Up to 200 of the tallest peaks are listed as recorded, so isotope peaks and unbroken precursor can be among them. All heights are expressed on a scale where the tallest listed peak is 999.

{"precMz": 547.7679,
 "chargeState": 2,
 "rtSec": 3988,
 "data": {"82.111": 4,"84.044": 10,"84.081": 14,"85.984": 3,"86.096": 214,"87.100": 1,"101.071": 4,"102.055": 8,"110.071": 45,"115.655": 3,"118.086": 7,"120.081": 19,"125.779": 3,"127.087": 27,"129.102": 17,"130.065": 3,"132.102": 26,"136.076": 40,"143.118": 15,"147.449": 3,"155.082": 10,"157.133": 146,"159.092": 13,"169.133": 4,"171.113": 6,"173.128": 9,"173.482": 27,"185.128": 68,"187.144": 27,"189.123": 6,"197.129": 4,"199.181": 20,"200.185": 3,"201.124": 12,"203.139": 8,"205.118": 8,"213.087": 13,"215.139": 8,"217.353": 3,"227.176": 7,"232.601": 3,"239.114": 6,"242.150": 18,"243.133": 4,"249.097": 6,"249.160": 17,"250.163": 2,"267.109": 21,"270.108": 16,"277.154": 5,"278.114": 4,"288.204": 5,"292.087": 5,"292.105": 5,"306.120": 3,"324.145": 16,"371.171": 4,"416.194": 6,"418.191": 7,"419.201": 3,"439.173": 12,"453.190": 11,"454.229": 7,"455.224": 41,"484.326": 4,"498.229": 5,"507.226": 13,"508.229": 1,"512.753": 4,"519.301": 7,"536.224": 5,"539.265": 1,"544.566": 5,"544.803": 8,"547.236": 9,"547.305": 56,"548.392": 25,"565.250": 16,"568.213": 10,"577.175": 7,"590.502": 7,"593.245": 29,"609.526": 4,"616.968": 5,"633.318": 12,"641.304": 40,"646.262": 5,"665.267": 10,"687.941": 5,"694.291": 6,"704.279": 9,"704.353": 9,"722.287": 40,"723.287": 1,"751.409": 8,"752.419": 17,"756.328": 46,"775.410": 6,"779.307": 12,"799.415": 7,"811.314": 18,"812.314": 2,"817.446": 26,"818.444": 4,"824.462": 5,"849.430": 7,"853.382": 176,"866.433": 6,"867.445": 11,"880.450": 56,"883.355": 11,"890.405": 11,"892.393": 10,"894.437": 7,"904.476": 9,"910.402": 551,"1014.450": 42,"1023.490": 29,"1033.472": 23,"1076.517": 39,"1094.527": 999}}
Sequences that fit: {"ALGPDWHEGL": 0.99}
Theoretical neutral mass: 1093.5193 Da | Precursor mass error: +1.8 ppm | Share of listed intensity explained: 74% | Bonds covered: 8 of 9 | Observed mass: 1093.521 Da
Peaks accounted for: E-H2O immonium (84.04); L/I immonium (86.10); L/I immonium 13C (87.10); E immonium (102.06); H immonium (110.07); int(GP-CO) (127.09); y(1) (132.10); int(GP) (155.08); a(2) (157.13); W immonium (159.09); y(2)-H2O (171.11); b(2) (185.13); y(2) (189.12); int(PD) (213.09); int(HE-CO) (239.11); b(3) (242.15); int(HE-H2O) (249.10); int(HE) (267.11); int(GPD) (270.11); int(WH) (324.15); y(7)-H2O(2+) (418.19); int(DWH) (439.17); int(WHE) (453.19); b(5) (454.23); y(4) (455.22); int(PDWH) (536.22); int(DWHE) (568.21); y(5) (641.30); int(PDWHE) (665.27); int(PDWHEG) (722.29); int(PDWHEG) 13C (723.29); y(6) (756.33); y(7) (853.38); y(8)-H2O (892.39); y(8) (910.40); y(9) (1023.49); parent (1094.53)

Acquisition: Sample organism: Homo sapiens. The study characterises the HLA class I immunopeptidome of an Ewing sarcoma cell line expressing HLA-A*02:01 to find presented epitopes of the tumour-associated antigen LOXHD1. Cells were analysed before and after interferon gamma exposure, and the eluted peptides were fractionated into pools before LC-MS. Sample details: run type: fraction series; strain: SK-N-MC expressing HLA-A*02:01; material: cells; health: Ewing sarcoma; treatment: untreated; extract: HLA class I peptides (bb7.2 immunoprecipitation); fraction: 2. The peptides were measured without protease digestion. Mass spectrometer used: Orbitrap Fusion.